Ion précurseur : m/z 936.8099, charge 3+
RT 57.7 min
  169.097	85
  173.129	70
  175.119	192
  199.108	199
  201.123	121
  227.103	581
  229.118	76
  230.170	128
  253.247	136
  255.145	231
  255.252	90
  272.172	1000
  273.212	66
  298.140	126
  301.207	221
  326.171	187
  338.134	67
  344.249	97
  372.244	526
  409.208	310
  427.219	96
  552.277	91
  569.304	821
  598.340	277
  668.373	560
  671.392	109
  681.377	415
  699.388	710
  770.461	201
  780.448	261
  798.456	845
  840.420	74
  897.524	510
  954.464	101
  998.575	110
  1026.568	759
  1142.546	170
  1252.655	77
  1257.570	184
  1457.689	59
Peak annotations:
- 169.10: internal AP
- 173.13: internal TV-CO
- 175.12: y1
- 199.11: internal PE-CO
- 201.12: internal TV
- 227.10: internal PE
- 229.12: internal VE
- 230.17: tag ion
- 255.15: y2-NH3
- 272.17: y2
- 273.21: a1
- 298.14: internal APE
- 301.21: b1
- 326.17: internal VEP
- 344.25: a2
- 372.24: b2
- 427.22: internal PETV
- 552.28: y5-NH3
- 569.30: y5
- 598.34: b4
- 668.37: y6
- 671.39: a5
- 681.38: b5-H2O
- 699.39: b5
- 770.46: a6
- 780.45: b6-H2O
- 798.46: b6
- 840.42: y8
- 897.52: b7
- 954.46: y9
- 998.58: a8
- 1026.57: b8
- 1142.55: y11
- 1252.66: b10
- 1257.57: y12
- 1457.69: y14
Top hit: [+229.1629]-AAPETVVEPEVTVDSTNGDVPAEPR (prob. 0.99)
Mods: a TMT 6/10/11-plex tag on the N-terminus; Elemental formula: C117[13C]4H195N30[15N]O45; Monoisotopic mass: 2807.4028 Da; Precursor mass error: +1.8 ppm; Share of listed intensity explained: 94%; Bonds covered: 17 of 24; Precursor neutral mass: 2807.408 Da; Order taken from the database: P3-E4, P9-E10, T12-V13, S15-T16, G18-D19, P21-E23

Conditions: The specimen is from Lathyrus oleraceus subsp. oleraceus. Sample conditions: material: seed protein isolate. The protease used was trypsin. Spectra from Q Exactive.